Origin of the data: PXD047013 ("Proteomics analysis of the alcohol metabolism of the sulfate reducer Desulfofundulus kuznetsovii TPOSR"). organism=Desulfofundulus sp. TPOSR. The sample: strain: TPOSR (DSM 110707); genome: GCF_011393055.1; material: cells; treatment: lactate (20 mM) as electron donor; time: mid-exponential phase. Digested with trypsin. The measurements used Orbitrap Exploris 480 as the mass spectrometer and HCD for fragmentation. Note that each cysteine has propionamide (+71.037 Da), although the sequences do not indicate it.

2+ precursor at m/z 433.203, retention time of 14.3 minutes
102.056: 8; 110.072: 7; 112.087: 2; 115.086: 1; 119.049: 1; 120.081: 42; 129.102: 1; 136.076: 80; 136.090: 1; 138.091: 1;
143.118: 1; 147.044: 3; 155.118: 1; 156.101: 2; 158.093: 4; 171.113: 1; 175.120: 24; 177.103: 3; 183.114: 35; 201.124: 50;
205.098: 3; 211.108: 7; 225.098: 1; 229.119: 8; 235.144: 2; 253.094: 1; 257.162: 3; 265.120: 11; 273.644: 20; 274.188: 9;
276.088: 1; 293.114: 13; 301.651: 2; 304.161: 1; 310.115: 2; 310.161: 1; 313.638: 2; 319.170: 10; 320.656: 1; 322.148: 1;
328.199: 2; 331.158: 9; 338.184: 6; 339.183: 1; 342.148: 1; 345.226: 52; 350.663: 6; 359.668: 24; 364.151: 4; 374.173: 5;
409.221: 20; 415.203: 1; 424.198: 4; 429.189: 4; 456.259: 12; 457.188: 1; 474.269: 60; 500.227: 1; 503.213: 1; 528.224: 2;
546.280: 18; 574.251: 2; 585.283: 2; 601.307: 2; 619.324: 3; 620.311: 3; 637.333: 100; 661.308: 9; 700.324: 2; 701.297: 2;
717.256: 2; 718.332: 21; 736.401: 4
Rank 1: FGDHAYR [very strong]
Chemical formula: C39H52N12O11 | Intensity explained: 42% | Source protein: 3-oxoacyl-[acyl-carrier-protein] synthase 2 (SAMN02745219_01232, A0A1M6EKQ5) | Location: 322-328
Peak labels:
110.072 imm H
112.087 imm R-NH3
120.081 imm F
136.076 imm Y
158.093 y1-NH3
175.120 y1
177.103 a2
205.098 b2
225.098 int DH-CO
253.094 int DH
273.644 y4++
310.115 int GDH
322.148 y5-H2O++
331.158 y5++
338.184 y2
350.663 y6-H2O++
359.668 y6++
409.221 y3
424.198 p-H2O++
429.189 a4
457.188 b4
500.227 a5
528.224 b5
546.280 y4
661.308 y5
700.324 y6-H2O
701.297 y6-NH3
718.332 y6